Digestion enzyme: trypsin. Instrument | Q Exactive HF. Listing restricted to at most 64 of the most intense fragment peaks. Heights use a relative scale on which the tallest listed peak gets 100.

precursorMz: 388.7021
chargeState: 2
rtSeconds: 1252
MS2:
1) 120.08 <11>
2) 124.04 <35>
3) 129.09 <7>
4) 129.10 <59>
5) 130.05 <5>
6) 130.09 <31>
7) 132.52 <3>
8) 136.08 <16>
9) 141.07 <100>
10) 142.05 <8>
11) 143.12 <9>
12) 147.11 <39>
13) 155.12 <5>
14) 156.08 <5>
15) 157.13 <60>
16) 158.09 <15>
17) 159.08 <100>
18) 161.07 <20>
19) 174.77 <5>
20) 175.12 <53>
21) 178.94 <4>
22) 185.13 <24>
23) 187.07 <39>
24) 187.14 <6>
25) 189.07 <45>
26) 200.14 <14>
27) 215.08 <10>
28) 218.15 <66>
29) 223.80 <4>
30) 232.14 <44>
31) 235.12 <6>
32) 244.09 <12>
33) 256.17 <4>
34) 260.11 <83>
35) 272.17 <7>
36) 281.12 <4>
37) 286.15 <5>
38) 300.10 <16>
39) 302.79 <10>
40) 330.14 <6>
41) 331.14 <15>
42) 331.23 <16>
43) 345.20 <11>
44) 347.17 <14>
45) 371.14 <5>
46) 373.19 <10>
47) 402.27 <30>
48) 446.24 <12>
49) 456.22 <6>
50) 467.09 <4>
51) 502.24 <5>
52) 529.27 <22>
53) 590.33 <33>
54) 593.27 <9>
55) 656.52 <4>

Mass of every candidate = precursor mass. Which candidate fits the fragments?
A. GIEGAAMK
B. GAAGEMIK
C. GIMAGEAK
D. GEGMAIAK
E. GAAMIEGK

GEGMAIAK, choice D.

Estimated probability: 0.99
Fragment annotation:
* 147.11 = y(1) +K
* 218.15 = y(2) +A
* 331.23 = y(3) +I
* 402.27 = y(4) +A
* 590.33 = y(6) +GM
* 187.07 = b(2) +GE
* 244.09 = b(3) +G
* 129.10 = y(1)-H2O
* 130.09 = y(1)-NH3
* 200.14 = y(2)-H2O
* 159.08 = a(2)
* 256.17 = internal AIA
* 260.11 = internal GMA
* 373.19 = internal GMAI